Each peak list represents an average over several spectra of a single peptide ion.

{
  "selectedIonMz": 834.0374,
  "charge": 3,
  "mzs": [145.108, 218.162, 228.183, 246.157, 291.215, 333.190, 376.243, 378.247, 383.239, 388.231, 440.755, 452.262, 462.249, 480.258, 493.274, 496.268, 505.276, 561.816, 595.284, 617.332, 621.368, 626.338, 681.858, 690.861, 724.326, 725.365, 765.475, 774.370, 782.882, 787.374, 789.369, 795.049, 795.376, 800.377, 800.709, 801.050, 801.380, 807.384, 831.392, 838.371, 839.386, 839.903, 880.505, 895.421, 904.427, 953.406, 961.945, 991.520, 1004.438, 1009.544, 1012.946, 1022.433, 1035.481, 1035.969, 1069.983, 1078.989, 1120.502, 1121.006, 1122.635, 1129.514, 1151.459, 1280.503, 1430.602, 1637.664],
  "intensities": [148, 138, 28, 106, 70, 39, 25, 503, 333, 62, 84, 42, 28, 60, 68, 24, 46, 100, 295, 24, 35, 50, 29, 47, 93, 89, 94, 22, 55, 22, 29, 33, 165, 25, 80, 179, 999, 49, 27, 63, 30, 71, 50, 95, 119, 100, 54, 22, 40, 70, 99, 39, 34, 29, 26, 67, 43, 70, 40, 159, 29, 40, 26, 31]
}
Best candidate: [iTRAQ4plex]-TSFDENDS[Phospho]EELEDK[iTRAQ4plex]DSK[iTRAQ4plex] (0.99)
Molecular formula: C92[13C]9H159N23[15N]3O45P; Calculated mass: 2499.0903 Da; Intensity explained: 79%; Cleavages seen: 16 of 16; Source protein: Eukaryotic translation initiation factor 5B (Eif5b, Q05D44); Residues: 107-123; Organism: Mus musculus
Assigned peaks: 801.380: precursor-H3PO4^3+ | 378.247: y2 | 383.239: y4^2+ | 595.284: b4 | 145.108: whole tag | 218.162: a1 | 904.427: y13-H3PO4^2+ | 246.157: b1 | 953.406: b7 | 561.816: y7^2+ | 1012.946: b15-H3PO4^2+ | 765.475: y4 | 724.326: b5 | 725.365: y10-H3PO4^2+ | 440.755: y5^2+ | 839.903: y12-H3PO4^2+ | 1009.544: y6 | 291.215: y1 | 493.274: y3 | 1078.989: y16-H3PO4^2+ | 838.371: b6 | 388.231: int(DK[iTRAQ4plex]) | 480.258: b3 | 782.882: y11-H3PO4^2+ | 961.945: y14-H3PO4^2+ | 880.505: y5 | 626.338: y8^2+ | 690.861: y9^2+ | 505.276: y6^2+ | 452.262: a3 | 1280.503: b10-H3PO4 | 1122.635: y7 | 333.190: b2 | 1035.481: y15-H3PO4^2+ | 1637.664: b13-H3PO4 | 839.386: b6 M+1 | 1151.459: b9-H3PO4 | 681.858: y9-H2O^2+ | 1035.969: y15-H3PO4^2+ M+1 | 462.249: b3-H2O | 617.332: y8-H2O^2+ | 496.268: y6-H2O^2+ | 991.520: y6-H2O

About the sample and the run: Source organism: Mus musculus. Fragmentation mode: HCD.